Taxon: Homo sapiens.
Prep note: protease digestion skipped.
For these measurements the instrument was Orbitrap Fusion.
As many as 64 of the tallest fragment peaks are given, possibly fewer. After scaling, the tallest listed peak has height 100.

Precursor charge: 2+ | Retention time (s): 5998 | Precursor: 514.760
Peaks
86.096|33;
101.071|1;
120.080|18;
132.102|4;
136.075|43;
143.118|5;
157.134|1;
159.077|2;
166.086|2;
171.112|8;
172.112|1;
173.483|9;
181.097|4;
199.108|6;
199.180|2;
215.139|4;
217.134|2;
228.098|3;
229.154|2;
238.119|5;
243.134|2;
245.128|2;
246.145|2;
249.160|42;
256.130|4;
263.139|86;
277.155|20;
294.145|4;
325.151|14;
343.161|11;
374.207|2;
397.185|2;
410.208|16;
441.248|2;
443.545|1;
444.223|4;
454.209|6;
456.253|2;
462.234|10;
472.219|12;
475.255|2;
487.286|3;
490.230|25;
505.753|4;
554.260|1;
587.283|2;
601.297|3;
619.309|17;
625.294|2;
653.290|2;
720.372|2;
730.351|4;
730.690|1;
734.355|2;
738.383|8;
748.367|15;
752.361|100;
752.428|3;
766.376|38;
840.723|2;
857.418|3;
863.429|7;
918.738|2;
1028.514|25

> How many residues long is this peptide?
Peptide length = 9 residues.

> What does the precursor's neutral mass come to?
First m/z − 1.00728, then × 2: 1027.505 Da.

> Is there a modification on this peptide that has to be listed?
No.

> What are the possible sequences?
YLPTGSFPF (near certain, 99%)

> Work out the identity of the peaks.
L/I immonium	86.096
F immonium	120.080
Y immonium	136.075
int. TG	159.077
y1	166.086
int. PT-CO	171.112
int. PT-H2O	181.097
int. PT	199.108
int. PTG-H2O	238.119
y2-H2O	245.128
a2	249.160
int. PTG	256.130
y2	263.139
b2	277.155
int. PTGS	343.161
b3	374.207
y3	410.208
b4	475.255
int. PTGSF	490.230
parent-H2O^2	505.753
y5	554.260
int. PTGSFP	587.283
b6-H2O	601.297
b6	619.309
y7-H2O	734.355
a7	738.383
b7-H2O	748.367
y7	752.361
b7	766.376
b8	863.429
parent	1028.514

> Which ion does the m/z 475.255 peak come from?
The peak at m/z 475.255 is b4: the first 4 residues (YLPT), charge 1+.

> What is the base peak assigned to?
At m/z 752.361 the ion is y7, which denotes the last 7 residues (PTGSFPF), charge 1+.